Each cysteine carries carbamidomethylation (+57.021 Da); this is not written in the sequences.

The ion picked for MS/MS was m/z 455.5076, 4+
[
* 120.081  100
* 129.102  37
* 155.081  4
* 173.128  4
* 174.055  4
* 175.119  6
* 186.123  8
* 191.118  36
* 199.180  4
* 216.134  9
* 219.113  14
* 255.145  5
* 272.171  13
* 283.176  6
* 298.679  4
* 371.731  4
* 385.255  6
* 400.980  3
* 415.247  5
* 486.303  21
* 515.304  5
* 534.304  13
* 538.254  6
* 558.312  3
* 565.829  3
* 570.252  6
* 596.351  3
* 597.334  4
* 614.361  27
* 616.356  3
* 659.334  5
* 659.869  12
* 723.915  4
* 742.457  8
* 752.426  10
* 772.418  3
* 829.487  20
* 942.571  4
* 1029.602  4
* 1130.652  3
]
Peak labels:
175.119 → y1 +R
272.171 → y2 +P
385.255 → y3 +L
486.303 → y4 +T
614.361 → y5 +Q
742.457 → y6 +K
371.731 → y6^2
829.487 → y7 +S
415.247 → y7^2
942.571 → y8 +I
1029.602 → y9 +S
515.304 → y9^2
1130.652 → y10 +T
565.829 → y10^2
616.356 → y11^2 +T
659.869 → y12^2 +S
723.915 → y13^2 +K
752.426 → y14^2 +G
534.304 → y15^3 +P
400.980 → y15^4
219.113 → b2 +FA
255.145 → y2-17
596.351 → y5-18
597.334 → y5-17
298.679 → y5-18^2
191.118 → a2
155.081 → PG internal
186.123 → GK internal
216.134 → KS internal
283.176 → PGK internal
120.081 → Imm-F
ID: FAPGKSTTSISKQTLPR
Estimated probability: 99%
Close rivals: none
Elemental formula: C80H135N23O25
Precursor error: +0.7 ppm
Matched intensity: 84%
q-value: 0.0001
Protein match: LIM domain-binding protein 3 (LDB3, O75112)
Protein's organism: Homo sapiens
Neutral mass: 1818.001 Da
Order not fixed by the main ion series: F1-A2

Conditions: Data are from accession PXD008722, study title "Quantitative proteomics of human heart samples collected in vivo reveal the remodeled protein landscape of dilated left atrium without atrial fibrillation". The sample originates from Homo sapiens. Sample conditions: material: right atrium biopsy; clinical group: mitral valve regurgitation; fraction: 4. Enzymatic digestion was performed using trypsin. Run on Q Exactive, fragmented with HCD.